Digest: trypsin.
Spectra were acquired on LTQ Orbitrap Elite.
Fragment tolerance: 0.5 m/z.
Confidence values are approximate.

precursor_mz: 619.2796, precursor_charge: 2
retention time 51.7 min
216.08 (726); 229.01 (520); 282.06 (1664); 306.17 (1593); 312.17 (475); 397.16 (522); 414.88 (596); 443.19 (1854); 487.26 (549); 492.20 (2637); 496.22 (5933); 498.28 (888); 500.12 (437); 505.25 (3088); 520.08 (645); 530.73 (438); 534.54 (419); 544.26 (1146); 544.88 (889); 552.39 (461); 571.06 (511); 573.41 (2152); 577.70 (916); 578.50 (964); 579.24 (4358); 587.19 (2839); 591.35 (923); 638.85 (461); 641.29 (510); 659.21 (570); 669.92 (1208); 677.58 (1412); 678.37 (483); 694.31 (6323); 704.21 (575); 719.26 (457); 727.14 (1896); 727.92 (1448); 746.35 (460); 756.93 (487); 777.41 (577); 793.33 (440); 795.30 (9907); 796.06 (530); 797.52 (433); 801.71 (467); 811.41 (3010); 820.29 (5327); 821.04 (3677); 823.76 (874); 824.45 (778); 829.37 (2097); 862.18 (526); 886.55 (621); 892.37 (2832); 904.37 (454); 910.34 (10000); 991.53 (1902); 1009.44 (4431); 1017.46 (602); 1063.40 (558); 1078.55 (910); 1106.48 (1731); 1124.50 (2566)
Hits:
- LS[Formyl]VDTDSWMR | 80%
- [Formyl]-LSVDTDSWMR | 5%
Fragment matches (first sequence):
  910.34 y7
  795.30 y6
  694.31 y5
  496.22 y8-H2O++
  1009.44 y8
  579.24 y4
  505.25 y8++
  892.37 y7-H2O
  492.20 y3
  1124.50 y9
  443.19 b4
  1106.48 y9-H2O
  306.17 y2
  544.26 b5
  777.41 y6-H2O
  659.21 b6
  1063.40 b9
  229.01 b2
  641.29 b6-H2O
  746.35 b7
  904.37 a8